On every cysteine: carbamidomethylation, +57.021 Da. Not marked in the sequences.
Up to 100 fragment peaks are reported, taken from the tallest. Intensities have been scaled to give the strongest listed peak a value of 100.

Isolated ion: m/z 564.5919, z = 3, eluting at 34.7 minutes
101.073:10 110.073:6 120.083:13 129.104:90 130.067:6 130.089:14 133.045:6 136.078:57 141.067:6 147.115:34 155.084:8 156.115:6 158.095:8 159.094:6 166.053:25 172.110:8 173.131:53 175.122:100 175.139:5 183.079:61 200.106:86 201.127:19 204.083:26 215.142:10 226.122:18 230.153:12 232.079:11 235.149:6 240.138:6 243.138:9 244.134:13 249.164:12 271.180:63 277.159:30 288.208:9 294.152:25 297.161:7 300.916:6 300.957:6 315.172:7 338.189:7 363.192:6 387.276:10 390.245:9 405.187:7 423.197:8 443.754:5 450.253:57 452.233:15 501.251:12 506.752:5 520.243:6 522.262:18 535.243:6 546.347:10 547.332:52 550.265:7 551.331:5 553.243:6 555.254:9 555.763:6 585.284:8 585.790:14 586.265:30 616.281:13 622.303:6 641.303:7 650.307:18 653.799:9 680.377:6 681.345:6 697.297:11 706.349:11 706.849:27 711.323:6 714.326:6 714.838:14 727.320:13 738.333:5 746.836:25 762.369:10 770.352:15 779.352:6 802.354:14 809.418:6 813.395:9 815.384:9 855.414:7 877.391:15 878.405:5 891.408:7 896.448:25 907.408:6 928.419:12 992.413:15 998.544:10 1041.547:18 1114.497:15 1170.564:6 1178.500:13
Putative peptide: AQADKWDYQYEM(ox)K - 99%
Modifications: oxidation on M12
Formula: C75H106N18O25S
Theoretical neutral mass: 1690.7297 Da
Explained intensity: 40%
Observed mass: 1690.754 Da
Peaks accounted for:
ion	m/z
immonium Q	101.073
y1-H2O	129.104
y1-NH3	130.089
immonium Y	136.078
y1	147.115
immonium W	159.094
a2	172.110
b2-NH3	183.079
b2	200.106
y2-CH4SO	230.153
y2	294.152
int. ADK	315.172
y3-H2O	405.187
y3	423.197
int. ADKW	501.251
y4-CH4SO	522.262
y4	586.265
y9^2+	653.799
y5-NH3	697.297
y10^2+	711.323
y5	714.326
y11-CH4SO^2+	714.838
y11^2+	746.836
y12-NH3^2+	802.354
y6-CH4SO	813.395
b7	815.384
y6	877.391
y7-CH4SO	928.419
y7	992.413
y8-CH4SO	1114.497
y8	1178.500

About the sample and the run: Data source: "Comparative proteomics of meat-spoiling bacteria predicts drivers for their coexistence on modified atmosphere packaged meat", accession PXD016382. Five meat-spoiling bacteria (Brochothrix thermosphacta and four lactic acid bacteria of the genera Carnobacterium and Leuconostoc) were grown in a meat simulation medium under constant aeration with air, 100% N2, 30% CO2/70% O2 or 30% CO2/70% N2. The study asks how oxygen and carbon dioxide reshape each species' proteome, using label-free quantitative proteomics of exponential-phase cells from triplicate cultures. Sample conditions: material: bacterial cells; medium: meat simulation medium; time: exponential growth phase. Proteins were digested with trypsin. Peptides were fragmented with HCD and the spectra were recorded on Q Exactive HF-X.